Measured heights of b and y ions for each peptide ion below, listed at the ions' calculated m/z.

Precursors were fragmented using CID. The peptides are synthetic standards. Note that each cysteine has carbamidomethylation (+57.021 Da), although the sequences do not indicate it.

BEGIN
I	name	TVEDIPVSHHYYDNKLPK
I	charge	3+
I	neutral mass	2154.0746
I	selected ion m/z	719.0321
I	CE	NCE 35
# 质荷比 相对强度 归属
1 244.166 1 y2
2 330.166 2 b3
3 357.250 2 y3
4 445.193 5 b4
5 558.277 4 b5
6 589.304 1 y9 2+
7 599.388 3 y5
8 639.809 2 b11 2+
9 655.330 3 b6
10 657.833 4 y10 2+
11 701.349 14 y11 2+
12 750.883 1 y12 2+
13 778.854 2 b13 2+
14 799.410 64 y13 2+
15 855.952 18 y14 2+
16 877.478 2 y7
17 899.923 1 b15 2+
18 913.465 20 y15 2+
19 956.465 6 b16 2+
20 978.489 100 b9
END

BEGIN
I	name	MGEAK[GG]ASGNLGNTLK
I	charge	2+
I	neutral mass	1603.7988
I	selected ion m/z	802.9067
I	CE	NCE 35
# 质荷比 相对强度 归属
1 260.197 3 y2
2 318.112 4 b3
3 361.245 6 y3
4 389.149 7 b4
5 475.287 4 y4
6 480.714 11 b9 2+
7 532.309 21 y5
8 608.836 19 y11 2+
9 622.788 1 b12 2+
10 631.287 53 b5
11 644.354 25 y12 2+
12 645.393 13 y6
13 673.312 2 b13 2+
14 702.324 39 b6
15 708.876 8 y13 2+
16 729.854 5 b14 2+
17 737.386 18 y14 2+
18 759.436 14 y7
19 789.356 15 b7
20 816.457 34 y8
21 846.377 4 b8
22 903.489 72 y9
23 960.420 7 b9
24 974.527 100 y10
25 1073.504 15 b10
26 1130.526 4 b11
27 1216.664 16 y11
28 1244.569 4 b12
29 1287.702 3 y12
30 1345.616 4 b13
31 1458.701 7 b14
END

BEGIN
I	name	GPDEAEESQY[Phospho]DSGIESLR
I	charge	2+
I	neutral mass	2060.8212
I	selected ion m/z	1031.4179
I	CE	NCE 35
# 质荷比 相对强度 归属
1 288.203 1 y2
2 375.235 23 y3
3 399.151 6 b4
4 470.188 9 b5
5 504.278 33 y4
6 560.240 2 y9 2+
7 599.231 10 b6
8 617.362 11 y5
9 624.269 4 y10 2+
10 674.383 38 y6
11 728.273 21 b7
12 732.306 4 y12 2+
13 761.415 63 y7
14 796.827 2 y13 2+
15 815.305 8 b8
16 832.346 7 y14 2+
17 876.442 48 y8
18 896.867 7 y15 2+
19 943.364 17 b9
20 954.381 2 y16 2+
21 1002.907 2 y17 2+
22 1119.472 49 y9
23 1186.394 15 b10
24 1247.530 6 y10
25 1301.421 31 b11
26 1334.562 100 y11
27 1388.453 6 b12
28 1445.474 38 b13
29 1463.605 18 y12
30 1558.558 19 b14
31 1592.648 16 y13
32 1663.685 13 y14
33 1687.601 10 b15
34 1774.633 4 b16
35 1887.717 6 b17
36 1907.754 2 y16
END

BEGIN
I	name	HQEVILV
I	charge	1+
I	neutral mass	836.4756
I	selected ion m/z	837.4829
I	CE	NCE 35
# 质荷比 相对强度 归属
1 266.125 5 b2
2 395.167 8 b3
3 494.236 27 b4
4 572.365 2 y5
5 607.320 69 b5
6 700.424 4 y6
7 720.404 100 b6
END

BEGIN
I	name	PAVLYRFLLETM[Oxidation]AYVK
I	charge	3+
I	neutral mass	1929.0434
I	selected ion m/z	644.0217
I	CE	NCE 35
# 质荷比 相对强度 归属
1 268.166 10 b3
2 350.711 3 b6 2+
3 364.686 1 y6 2+
4 381.250 4 b4
5 409.245 2 y3
6 424.245 4 b7 2+
7 480.282 10 y4
8 485.749 2 y8 2+
9 537.329 9 b9 2+
10 542.291 2 y9 2+
11 544.313 3 b5
12 601.850 7 b10 2+
13 615.826 6 y10 2+
14 627.317 10 y5
15 652.374 2 b11 2+
16 693.876 8 y11 2+
17 700.414 5 b6
18 725.892 2 b12 2+
19 728.365 11 y6
20 761.410 6 b13 2+
21 775.408 35 y12 2+
22 831.950 61 y13 2+
23 842.942 3 b14 2+
24 847.482 6 b7
25 857.407 13 y7
26 881.484 100 y14 2+
27 892.476 5 b15 2+
28 917.003 38 y15 2+
29 960.567 5 b8
30 970.491 10 y8
31 1073.651 2 b9
32 1202.693 2 b10
END